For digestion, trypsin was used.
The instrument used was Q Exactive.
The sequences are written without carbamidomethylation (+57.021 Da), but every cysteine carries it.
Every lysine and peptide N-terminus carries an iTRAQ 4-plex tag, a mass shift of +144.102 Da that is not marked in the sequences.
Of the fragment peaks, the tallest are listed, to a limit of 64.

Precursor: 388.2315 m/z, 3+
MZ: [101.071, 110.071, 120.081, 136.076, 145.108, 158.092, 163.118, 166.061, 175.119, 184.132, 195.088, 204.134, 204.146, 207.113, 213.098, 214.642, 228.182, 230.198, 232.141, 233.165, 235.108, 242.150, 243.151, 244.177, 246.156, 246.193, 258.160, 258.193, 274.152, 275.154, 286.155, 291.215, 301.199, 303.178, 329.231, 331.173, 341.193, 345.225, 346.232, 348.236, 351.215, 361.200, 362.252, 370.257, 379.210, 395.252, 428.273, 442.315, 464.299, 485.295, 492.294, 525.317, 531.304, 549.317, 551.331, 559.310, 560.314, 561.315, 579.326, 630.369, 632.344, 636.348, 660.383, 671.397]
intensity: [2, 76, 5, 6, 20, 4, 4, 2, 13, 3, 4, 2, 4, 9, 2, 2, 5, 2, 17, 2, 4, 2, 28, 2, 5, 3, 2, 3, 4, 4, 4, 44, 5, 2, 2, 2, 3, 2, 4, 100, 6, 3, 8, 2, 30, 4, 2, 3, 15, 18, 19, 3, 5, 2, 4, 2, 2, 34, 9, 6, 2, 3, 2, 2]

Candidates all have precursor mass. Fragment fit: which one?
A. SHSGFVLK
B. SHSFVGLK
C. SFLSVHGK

C: SFLSVHGK.

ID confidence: near certain, 99%
Annotation: 348.236 [y2], 110.071 [imm H], 291.215 [y1], 561.315 [b4-H2O], 379.210 [b2], 243.151 [y3^2+], 145.108 [cleaved tag], 492.294 [b3], 485.295 [y3], 232.141 [b1], 464.299 [a3], 579.326 [b4], 351.215 [a2], 120.081 [imm F], 551.331 [a4], 195.088 [int HG], 204.146 [a1], 361.200 [b2-H2O], 671.397 [y5], 660.383 [b5-H2O]